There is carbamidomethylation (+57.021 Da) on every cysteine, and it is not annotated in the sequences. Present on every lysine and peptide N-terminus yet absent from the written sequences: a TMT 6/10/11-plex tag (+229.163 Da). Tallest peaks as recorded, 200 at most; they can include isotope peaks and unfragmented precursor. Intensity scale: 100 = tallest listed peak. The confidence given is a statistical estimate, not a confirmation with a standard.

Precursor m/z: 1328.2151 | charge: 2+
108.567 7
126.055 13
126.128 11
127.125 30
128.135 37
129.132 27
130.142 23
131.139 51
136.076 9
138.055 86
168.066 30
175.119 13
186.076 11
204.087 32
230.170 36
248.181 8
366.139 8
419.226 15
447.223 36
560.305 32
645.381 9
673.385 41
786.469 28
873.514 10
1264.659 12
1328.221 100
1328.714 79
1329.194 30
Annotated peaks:
y1 175.12
b2 447.22
b3 560.31
b4 673.39
b5 786.47
b6 873.51
b9 1264.66
a2 419.23
imm(Y) 136.08
intact tag 230.17
reporter ion 126.13
reporter ion 127.13
reporter ion 128.14
reporter ion 129.13
reporter ion 130.14
reporter ion 131.14
Best match: GCILLSYLDETVTVSASLESLR (good, 90%)
PTMs: only the fixed ones | Formula: C113[13C]4H196N27[15N]O39S | Precursor error: +4.4 ppm | Intensity explained: 50% | Protein match: Alpha-2-macroglobulin (A2M, A0ABI7YCN6) | Organism: Felis catus | Neutral mass: 2654.416 Da | Residues the ladder does not order: G1-C2, Y7-D9, E10-L21

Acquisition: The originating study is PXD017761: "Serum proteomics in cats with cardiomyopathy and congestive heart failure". Material from Felis catus was analysed. The study looks for serum protein biomarkers of feline primary cardiomyopathy with congestive heart failure. Serum from cats with cardiomyopathy and congestive heart failure, cats with asymptomatic cardiomyopathy and healthy cats was compared by TMT-based quantitative proteomics. Each run is a TMT sixplex pool of five samples plus a pooled internal standard. Experimental condition: material: serum. Enzymatic digestion was performed using trypsin. The instrument used was Q Exactive.